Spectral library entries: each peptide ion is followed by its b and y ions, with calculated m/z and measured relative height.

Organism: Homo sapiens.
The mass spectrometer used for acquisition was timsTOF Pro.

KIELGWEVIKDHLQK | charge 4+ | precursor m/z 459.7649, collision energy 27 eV
242.186 <724> (b_2)
364.211 <999> (b_6++)
371.229 <564> (b_3)
525.314 <76> (y_4)
640.341 <442> (y_5)
648.359 <511> (y_10++)
727.414 <183> (b_6)
768.436 <427> (y_6)

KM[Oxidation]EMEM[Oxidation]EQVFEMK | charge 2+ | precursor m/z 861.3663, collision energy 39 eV
276.138 <696> (b_2)
405.180 <734> (b_3)
407.196 <544> (y_3)
536.221 <885> (b_4)
554.264 <999> (y_4)
653.333 <961> (y_5)
665.263 <607> (b_5)
781.391 <379> (y_6)
910.434 <569> (y_7)
1168.468 <480> (b_9)
1317.552 <291> (y_10)

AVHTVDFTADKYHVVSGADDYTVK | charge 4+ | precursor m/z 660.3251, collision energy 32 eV
246.181 <770> (y_2)
308.172 <407> (b_3)
347.229 <289> (y_3)
409.219 <710> (b_4)
436.219 <999> (b_8++)
478.222 <466> (y_9++)
508.288 <437> (b_5)
510.292 <229> (y_4)
623.315 <474> (b_6)
625.319 <481> (y_5)
645.820 <607> (y_12++)
727.352 <74> (y_13++)
740.346 <333> (y_6)
743.360 <807> (b_13++)
770.383 <400> (b_7)
791.399 <348> (y_14++)
792.894 <659> (b_14++)
811.383 <170> (y_7)
848.912 <222> (y_15++)
868.405 <377> (y_8)
871.431 <74> (b_8)
884.431 <400> (y_16++)
885.944 <326> (b_16++)
934.955 <244> (y_17++)
942.468 <674> (b_9)
955.437 <577> (y_9)
1054.505 <363> (y_10)
1066.003 <81> (y_19++)

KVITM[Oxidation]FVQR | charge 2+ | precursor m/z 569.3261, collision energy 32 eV
228.171 <119> (b_2)
303.178 <167> (y_2)
341.255 <485> (b_3)
402.246 <196> (y_3)
442.302 <72> (b_4)
549.314 <519> (y_4)
589.338 <162> (b_5)
696.350 <376> (y_5)
736.406 <34> (b_6)
797.397 <999> (y_6)
835.475 <90> (b_7)
910.482 <665> (y_7)
963.533 <125> (b_8)
1009.550 <294> (y_8)

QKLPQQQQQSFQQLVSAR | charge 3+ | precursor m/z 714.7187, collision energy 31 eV
370.245 <999> (b_3)
401.233 <247> (y_7++)
432.257 <400> (y_4)
545.341 <761> (y_5)
673.399 <466> (y_6)
801.458 <95> (y_7)
943.498 <771> (y_16++)
948.526 <95> (y_8)
949.000 <105> (b_16++)
1035.558 <209> (y_9)

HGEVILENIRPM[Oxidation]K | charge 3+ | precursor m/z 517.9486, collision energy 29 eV
196.104 <263> (y_3++)
268.645 <144> (b_5++)
294.148 <209> (y_2)
324.130 <216> (b_3)
391.201 <57> (y_3)
423.199 <162> (b_4)
503.272 <118> (b_9++)
508.781 <149> (y_8++)
536.283 <999> (b_5)
547.302 <278> (y_4)
565.324 <162> (y_9++)
581.322 <209> (b_10++)
649.367 <28> (b_6)
660.386 <170> (y_5)
703.366 <142> (b_12++)
774.429 <260> (y_6)
778.409 <95> (b_7)
892.452 <142> (b_8)
903.472 <155> (y_7)
1016.556 <190> (y_8)
1129.640 <77> (y_9)

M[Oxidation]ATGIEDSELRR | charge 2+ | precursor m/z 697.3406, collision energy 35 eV
444.304 <999> (y_3)
490.233 <928> (b_5)
573.347 <392> (y_4)
619.276 <981> (b_6)
660.379 <945> (y_5)
734.303 <767> (b_7)
775.406 <874> (y_6)
904.448 <624> (y_7)
1074.554 <892> (y_9)
1246.639 <196> (y_11)

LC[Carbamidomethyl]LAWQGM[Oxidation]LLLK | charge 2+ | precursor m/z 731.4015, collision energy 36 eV
274.122 <717> (b_2)
373.281 <538> (y_3)
387.206 <948> (b_3)
458.243 <768> (b_4)
486.365 <589> (y_4)
644.323 <256> (b_5)
690.422 <819> (y_6)
772.381 <999> (b_6)
818.480 <179> (y_7)
1004.560 <768> (y_8)
1075.597 <359> (y_9)
1188.681 <666> (y_10)

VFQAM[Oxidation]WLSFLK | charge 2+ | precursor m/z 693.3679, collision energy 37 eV
247.144 <373> (b_2)
260.197 <289> (y_2)
375.203 <640> (b_3)
407.265 <626> (y_3)
446.240 <373> (b_4)
494.297 <999> (y_4)
607.381 <654> (y_5)
779.354 <324> (b_6)
793.461 <535> (y_6)
892.439 <429> (b_7)
940.496 <338> (y_7)
979.471 <415> (b_8)
1011.533 <239> (y_8)
1139.592 <668> (y_9)
1286.660 <331> (y_10)